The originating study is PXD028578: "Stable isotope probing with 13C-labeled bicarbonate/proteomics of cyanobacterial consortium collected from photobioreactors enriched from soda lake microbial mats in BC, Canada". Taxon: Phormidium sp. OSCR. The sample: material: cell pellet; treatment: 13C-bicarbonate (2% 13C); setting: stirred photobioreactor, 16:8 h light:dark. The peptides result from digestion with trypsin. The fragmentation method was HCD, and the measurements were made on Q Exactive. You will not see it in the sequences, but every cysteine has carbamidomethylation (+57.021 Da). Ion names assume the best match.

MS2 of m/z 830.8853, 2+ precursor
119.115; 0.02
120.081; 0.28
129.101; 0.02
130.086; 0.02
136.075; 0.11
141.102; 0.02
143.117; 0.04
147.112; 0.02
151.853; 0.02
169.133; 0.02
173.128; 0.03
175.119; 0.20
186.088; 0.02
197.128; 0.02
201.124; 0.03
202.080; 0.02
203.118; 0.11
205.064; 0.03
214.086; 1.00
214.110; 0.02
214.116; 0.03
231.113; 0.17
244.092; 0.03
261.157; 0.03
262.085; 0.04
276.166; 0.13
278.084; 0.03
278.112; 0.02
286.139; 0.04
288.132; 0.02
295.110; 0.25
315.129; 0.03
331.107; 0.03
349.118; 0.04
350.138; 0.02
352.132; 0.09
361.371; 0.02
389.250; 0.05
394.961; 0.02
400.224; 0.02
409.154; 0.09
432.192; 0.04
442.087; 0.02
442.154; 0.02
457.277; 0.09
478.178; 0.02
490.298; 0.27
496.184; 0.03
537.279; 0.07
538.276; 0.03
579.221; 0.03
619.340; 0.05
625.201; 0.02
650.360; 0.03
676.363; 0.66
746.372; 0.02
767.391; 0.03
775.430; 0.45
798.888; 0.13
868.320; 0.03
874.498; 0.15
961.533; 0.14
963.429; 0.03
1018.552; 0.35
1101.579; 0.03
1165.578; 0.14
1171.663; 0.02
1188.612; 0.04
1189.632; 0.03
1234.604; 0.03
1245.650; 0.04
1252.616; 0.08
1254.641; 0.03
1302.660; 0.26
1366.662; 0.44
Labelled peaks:
- 175.119: y1
- 276.166: y2
- 389.250: y3
- 490.298: y4
- 619.340: y5
- 676.363: y6
- 775.430: y7
- 874.498: y8
- 961.533: y9
- 1018.552: y10
- 1165.578: y11
- 1252.616: y12
- 1366.662: y14
- 295.110: b2
- 352.132: b3
- 409.154: b4
- 496.184: b5
- 1234.604: y12-H2O
- 1245.650: y13-CH4SO
- 1302.660: y14-CH4SO
- 231.113: b2-CH4SO
- 288.132: b3-CH4SO
- 478.178: b5-H2O
- 579.221: b6-CH4SO
- 798.888: parent-CH4SO++
- 202.080: internal-GGS
- 205.064: internal-M(ox)G
- 262.085: internal-M(ox)GG
- 286.139: internal-VGE
- 349.118: internal-M(ox)GGS
- 120.081: immonium F
Match: FM(ox)GGSM(ox)GSVVGETLTR
Conf.: confident, 99%
Chemical formula: C68H113N19O25S2
Monoisotopic mass: 1659.7596 Da
Backbone bonds with an ion: 14 of 15
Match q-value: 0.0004
Stretches of unproven order: F1-M2